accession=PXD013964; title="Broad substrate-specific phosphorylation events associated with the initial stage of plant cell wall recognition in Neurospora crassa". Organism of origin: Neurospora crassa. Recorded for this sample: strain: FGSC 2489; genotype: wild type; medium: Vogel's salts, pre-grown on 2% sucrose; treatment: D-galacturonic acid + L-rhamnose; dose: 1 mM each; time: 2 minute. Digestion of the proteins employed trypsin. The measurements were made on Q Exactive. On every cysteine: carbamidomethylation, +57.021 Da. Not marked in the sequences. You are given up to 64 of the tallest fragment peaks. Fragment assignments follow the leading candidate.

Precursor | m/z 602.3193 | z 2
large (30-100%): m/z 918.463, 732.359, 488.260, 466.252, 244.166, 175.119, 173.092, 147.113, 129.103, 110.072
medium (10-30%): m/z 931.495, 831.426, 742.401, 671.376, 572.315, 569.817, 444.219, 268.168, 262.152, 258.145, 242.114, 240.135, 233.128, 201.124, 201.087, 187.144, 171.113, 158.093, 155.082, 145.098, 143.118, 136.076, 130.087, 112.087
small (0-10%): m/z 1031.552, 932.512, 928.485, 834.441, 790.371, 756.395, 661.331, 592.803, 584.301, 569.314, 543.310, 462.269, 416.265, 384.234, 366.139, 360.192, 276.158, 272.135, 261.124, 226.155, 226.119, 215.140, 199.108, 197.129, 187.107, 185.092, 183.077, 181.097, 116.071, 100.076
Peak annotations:
112.087	imm. R-17
129.103	y1-18
130.087	y1-17
145.098	a2
147.113	y1
155.082	b2-18
173.092	b2
258.145	y2-18
268.168	b3-18
276.158	y2
543.310	b6
661.331	y5
732.359	y6
831.426	y7
918.463	y8
928.485	b9
1031.552	y9
Best match: ATLSVANRDEK
Match probability: 0.99
Bonds covered: 7 of 10 | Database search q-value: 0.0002 | Protein's organism: Neurospora crassa | Residues the ladder does not order: A1-T2, N7-D9